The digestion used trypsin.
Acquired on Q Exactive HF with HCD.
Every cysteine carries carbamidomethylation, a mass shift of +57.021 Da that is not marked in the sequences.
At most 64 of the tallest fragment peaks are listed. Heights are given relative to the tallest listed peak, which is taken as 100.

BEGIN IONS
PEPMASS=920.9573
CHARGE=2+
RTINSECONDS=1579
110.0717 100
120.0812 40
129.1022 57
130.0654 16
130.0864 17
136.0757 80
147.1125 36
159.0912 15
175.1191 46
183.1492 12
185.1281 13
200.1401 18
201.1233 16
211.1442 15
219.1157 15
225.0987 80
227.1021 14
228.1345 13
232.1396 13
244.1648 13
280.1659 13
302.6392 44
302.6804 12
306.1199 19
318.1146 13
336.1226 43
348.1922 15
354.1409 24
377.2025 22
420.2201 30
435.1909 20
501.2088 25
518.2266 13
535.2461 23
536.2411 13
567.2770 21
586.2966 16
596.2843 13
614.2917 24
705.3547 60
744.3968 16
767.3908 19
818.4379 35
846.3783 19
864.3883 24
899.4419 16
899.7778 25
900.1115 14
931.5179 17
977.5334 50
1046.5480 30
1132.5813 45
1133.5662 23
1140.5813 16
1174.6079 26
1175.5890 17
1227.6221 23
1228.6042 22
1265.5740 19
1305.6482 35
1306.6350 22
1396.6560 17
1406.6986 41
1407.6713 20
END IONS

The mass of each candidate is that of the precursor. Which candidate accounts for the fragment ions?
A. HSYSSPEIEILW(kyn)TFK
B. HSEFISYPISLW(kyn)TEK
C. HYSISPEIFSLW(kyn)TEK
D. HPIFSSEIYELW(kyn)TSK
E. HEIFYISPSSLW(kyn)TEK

B
Number of matched b and y ions: 2 for A, 13 for B, 4 for C, 2 for D and 4 for E.

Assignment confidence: very likely
Matched peaks:
- Imm-H, 110.0717
- Imm-Y, 136.0757
- b2, 225.0987
- y1-18, 129.1022
- y8, 977.5334
- Imm-F, 120.0812
- y1, 147.1125
- b4, 501.2088
- b5, 614.2917
- b3, 354.1409
- b7, 864.3883
- y10, 1227.6221
- y3, 377.2025
- y4, 567.2770
- y6, 767.3908
- b7-18, 846.3783
- y1-17, 130.0864
- y12^2, 744.3968
- a5, 586.2966
- y9, 1140.5813
- internal-FIS, 348.1922
- Imm-W, 159.0912
- b5-18, 596.2843